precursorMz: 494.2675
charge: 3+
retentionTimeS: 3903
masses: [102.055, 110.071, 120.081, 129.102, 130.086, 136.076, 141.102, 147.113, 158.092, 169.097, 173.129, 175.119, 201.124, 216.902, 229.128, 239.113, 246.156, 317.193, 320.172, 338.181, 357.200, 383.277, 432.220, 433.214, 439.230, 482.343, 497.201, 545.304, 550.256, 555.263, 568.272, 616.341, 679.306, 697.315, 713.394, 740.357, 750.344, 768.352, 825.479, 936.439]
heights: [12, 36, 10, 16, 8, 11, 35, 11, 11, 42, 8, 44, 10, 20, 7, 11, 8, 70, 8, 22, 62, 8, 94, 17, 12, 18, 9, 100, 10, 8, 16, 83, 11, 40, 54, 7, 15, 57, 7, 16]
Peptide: RILVLDDTNHER
Reliability: 75%
Alternatives: none
Precursor neutral mass: 1479.781 Da
Fragment assignments: 102.055 [imm(E)], 110.071 [imm(H)], 158.092 [y1-NH3], 175.119 [y1], 383.277 [b3], 482.343 [b4], 555.263 [y4], 825.479 [b7]

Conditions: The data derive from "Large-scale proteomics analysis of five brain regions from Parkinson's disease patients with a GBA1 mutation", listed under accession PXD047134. Species of origin: Homo sapiens. Digestion enzyme: trypsin. The peptide ions were fragmented by HCD; the mass spectrometer was Q Exactive HF.